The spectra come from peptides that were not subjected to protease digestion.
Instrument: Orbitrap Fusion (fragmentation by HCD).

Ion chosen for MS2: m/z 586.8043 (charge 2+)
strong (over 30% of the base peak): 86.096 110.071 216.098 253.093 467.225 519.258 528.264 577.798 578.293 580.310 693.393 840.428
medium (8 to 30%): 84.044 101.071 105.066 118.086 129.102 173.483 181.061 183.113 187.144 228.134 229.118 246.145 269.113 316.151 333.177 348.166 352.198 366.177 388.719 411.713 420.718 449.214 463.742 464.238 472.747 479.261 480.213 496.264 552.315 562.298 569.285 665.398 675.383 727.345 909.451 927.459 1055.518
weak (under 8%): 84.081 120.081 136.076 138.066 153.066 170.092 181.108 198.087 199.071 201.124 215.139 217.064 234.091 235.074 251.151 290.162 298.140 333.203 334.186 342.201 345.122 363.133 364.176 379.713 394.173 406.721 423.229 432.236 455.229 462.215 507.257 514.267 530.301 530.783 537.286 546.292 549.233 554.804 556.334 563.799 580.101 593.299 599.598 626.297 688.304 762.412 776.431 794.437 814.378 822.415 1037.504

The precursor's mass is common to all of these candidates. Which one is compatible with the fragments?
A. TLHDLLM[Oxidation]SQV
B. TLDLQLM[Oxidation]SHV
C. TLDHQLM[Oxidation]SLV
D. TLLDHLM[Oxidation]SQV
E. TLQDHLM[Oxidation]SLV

Answer: A

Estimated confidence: 99%
Labelled peaks: {"b9++": 528.264, "b7": 840.428, "b6": 693.393, "b5": 580.310, "b4": 467.225, "internal HD": 253.093, "p-NH3++": 578.293, "b9-H2O++": 519.258, "p-H2O++": 577.798, "imm H": 110.071, "internal SQ": 216.098, "imm L/I": 86.096, "y3": 333.177, "a2": 187.144, "y3-NH3": 316.151, "b8": 927.459, "y2-NH3": 229.118, "internal LHD": 366.177, "y2-H2O": 228.134, "b3": 352.198, "y4": 480.213, "imm Q-NH3": 84.044, "b7++": 420.718, "b5-H2O": 562.298, "internal LHDL": 479.261, "a5": 552.315, "y2": 246.145, "imm Q": 101.071, "b8-H2O": 909.451, "b6-H2O": 675.383, "b7-H2O++": 411.713, "b9": 1055.518, "a6": 665.398, "b8++": 464.238, "y1": 118.086, "b4-H2O": 449.214, "p-CH4SO++": 554.804, "internal M[Oxidation]SQ": 363.133, "b8-H2O++": 455.229, "b7-CH4SO": 776.431, "b7-H2O": 822.415, "internal M[Oxidation]S-H2O": 217.064, "internal M[Oxidation]S": 235.074, "b9-H2O": 1037.504, "b3-H2O": 334.186, "internal LH": 251.151, "b2": 215.139, "internal SQ-H2O": 198.087, "internal M[Oxidation]SQ-H2O": 345.122, "y5": 593.299, "internal DLL": 342.201}